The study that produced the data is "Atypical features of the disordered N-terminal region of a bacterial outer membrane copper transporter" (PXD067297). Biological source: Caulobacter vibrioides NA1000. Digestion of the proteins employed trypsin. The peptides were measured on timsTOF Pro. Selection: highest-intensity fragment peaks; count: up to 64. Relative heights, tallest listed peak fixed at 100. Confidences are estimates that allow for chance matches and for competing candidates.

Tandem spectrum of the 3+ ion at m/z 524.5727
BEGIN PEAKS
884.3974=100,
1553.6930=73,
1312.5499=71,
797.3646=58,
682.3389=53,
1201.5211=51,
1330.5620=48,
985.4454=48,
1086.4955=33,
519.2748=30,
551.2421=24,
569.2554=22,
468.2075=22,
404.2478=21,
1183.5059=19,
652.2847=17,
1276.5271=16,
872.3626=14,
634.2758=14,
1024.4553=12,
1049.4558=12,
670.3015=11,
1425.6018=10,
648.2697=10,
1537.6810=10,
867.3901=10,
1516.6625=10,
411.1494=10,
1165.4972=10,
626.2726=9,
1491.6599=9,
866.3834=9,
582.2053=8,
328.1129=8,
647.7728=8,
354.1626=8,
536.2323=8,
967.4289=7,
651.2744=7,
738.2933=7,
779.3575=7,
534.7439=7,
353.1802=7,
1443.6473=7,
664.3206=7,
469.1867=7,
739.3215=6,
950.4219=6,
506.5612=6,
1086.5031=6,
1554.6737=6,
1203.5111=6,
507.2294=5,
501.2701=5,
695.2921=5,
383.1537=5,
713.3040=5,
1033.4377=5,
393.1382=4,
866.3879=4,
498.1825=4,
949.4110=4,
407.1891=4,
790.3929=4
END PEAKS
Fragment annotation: 404.2478 -> y(3) +KEK | 519.2748 -> y(4) +D | 682.3389 -> y(5) +Y | 797.3646 -> y(6) +D | 884.3974 -> y(7) +S | 985.4454 -> y(8) +T | 1086.4955 -> y(9) +T | 1201.5211 -> y(10) +D | 1330.5620 -> y(11) +E | 1443.6473 -> y(12) +I | 1425.6018 -> b(12) | 713.3040 -> b(12)^2 | 501.2701 -> y(4)-H2O | 779.3575 -> y(6)-H2O | 866.3879 -> y(7)-H2O | 967.4289 -> y(8)-H2O | 534.7439 -> y(9)-H2O^2 | 1183.5059 -> y(10)-H2O | 1312.5499 -> y(11)-H2O | 353.1802 -> b(3)-H2O | 354.1626 -> b(3)-NH3 | 468.2075 -> b(4)-H2O | 569.2554 -> b(5)-H2O | 670.3015 -> b(6)-H2O | 872.3626 -> b(8)-H2O | 407.1891 -> internal YDK | 536.2323 -> internal YDKE
Likeliest peptide: QIEDTTSDYDKEK (very strong, 99%)
Calculated monoisotopic mass: 1570.6999 Da; Mass error: -2.3 ppm; Intensity explained: 64%; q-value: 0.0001; Protein match: Chaperonin GroEL (groEL, B8H163); Location: 352-364; Precursor neutral mass: 1570.696 Da; Order taken from the database: K11-E12